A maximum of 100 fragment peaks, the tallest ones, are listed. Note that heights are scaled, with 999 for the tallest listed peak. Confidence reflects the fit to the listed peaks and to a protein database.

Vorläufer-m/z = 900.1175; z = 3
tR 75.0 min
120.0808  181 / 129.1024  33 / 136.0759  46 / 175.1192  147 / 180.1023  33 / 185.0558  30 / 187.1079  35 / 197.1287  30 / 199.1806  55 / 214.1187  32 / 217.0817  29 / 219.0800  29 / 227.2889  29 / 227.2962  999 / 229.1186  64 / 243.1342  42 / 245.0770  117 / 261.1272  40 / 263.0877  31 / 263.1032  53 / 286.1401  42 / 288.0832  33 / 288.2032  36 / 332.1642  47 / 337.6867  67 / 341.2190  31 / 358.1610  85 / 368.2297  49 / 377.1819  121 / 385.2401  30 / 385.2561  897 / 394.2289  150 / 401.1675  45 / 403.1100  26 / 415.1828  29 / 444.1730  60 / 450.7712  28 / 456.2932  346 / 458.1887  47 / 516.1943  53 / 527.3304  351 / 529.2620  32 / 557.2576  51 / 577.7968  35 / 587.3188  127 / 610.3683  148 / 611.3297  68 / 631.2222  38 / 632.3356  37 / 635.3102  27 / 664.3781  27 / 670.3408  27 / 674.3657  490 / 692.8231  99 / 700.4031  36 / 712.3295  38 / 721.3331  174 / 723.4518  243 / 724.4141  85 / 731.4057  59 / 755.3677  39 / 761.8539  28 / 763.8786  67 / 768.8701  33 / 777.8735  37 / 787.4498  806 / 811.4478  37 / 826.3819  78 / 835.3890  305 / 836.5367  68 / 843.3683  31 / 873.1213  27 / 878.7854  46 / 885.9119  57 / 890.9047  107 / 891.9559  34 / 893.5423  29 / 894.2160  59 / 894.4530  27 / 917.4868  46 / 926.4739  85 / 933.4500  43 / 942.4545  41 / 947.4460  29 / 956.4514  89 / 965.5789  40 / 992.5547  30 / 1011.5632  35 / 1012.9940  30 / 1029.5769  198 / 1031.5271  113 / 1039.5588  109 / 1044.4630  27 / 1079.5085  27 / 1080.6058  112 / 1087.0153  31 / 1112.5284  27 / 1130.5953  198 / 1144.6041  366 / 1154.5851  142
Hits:
1. FGGVLHLSDLDDDGLDEIIM(ox)AAPLR (0.99)
PTMs: oxidation on M20; Calculated monoisotopic mass: 2697.3320 Da; Precursor mass error: -0.5 ppm; Matched intensity: 70%; Bonds covered: 19 of 24; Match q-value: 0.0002; Protein: Phosphatidylinositol-glycan-specific phospholipase D (GPLD1, P80108); Position in protein: 718-742; Observed mass: 2697.331 Da; Order not fixed by the main ion series: F1-H6
Peak identities:
mz,ion
175.12,y1
288.20,y2
385.26,y3
456.29,y4
527.33,y5
674.37,y6
337.69,y6++
787.45,y7
394.23,y7++
450.77,y8++
1029.58,y9
1144.60,y10
611.33,b6
724.41,b7
811.45,b8
926.47,b9
1039.56,b10
1154.59,b11
577.80,b11++
635.31,b12++
692.82,b13++
721.33,b14++
777.87,b15++
835.39,b16++
956.45,b18++
1012.99,b19++
368.23,y3-NH3
610.37,y6-CH4SO
723.45,y7-CH4SO
836.54,y8-CH4SO
965.58,y9-CH4SO
1011.56,y9-H2O
1080.61,y10-CH4SO
763.88,y14-H2O++
712.33,b14-H2O++
768.87,b15-H2O++
826.38,b16-H2O++
890.90,b17-H2O++
947.45,b18-H2O++
878.79,prec-CH4SO+++
214.12,GGV internal
217.08,DE-CO internal
219.08,M(ox)A internal
229.12,DL internal
243.13,EI internal
245.08,DE internal
261.13,IM(ox) internal
286.14,DGL internal
288.08,DDG internal
332.16,IM(ox)A internal
358.16,LDE internal
401.17,DDGL internal
403.11,DDDG internal
415.18,GLDE internal
120.08,immonium F

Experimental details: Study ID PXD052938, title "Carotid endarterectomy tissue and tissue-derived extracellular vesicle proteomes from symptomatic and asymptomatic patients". Sample: Homo sapiens. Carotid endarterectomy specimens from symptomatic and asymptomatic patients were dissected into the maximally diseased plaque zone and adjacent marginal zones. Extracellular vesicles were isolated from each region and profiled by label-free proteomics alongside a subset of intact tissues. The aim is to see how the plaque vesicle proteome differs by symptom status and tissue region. Digestion: trypsin. Setup: Orbitrap Exploris 480, HCD.